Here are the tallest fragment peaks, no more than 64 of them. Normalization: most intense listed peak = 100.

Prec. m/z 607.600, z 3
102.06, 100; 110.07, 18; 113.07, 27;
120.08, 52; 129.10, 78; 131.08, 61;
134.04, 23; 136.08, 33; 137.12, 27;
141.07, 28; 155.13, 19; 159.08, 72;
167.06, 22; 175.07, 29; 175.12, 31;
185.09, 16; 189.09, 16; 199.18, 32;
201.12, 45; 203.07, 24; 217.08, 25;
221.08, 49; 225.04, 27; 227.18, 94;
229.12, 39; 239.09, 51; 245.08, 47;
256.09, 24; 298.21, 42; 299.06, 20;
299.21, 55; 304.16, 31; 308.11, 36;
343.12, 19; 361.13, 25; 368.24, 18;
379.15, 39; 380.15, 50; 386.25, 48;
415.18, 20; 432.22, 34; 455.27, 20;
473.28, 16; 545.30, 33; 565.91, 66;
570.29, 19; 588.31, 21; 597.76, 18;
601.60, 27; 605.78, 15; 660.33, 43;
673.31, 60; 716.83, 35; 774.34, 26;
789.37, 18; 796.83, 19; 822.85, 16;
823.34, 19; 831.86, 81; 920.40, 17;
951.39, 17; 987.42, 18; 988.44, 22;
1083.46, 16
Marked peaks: 175.12 -> y1; 304.16 -> y2; 432.22 -> y3; 545.30 -> y4; 660.33 -> y5; 789.37 -> y6; 673.31 -> y11^2; 716.83 -> y12^2; 774.34 -> y13^2; 831.86 -> y14^2; 159.08 -> b2; 822.85 -> y14-18^2; 823.34 -> y14-17^2; 141.07 -> b2-18; 256.09 -> b3-18; 131.08 -> a2; 102.06 -> imm. E
Rank 1: GTDDSPKDSQ[Deamidated]EDLQER (99%)

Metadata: This one is from Homo sapiens. Recorded for this sample: material: prostate tissue (FFPE radical prostatectomy); extract: whole cell protein extract, SAX fractionated; method: Super-SILAC spike-in reference, Q Exactive. Digestion was done with trypsin. Fragment ions were generated by HCD.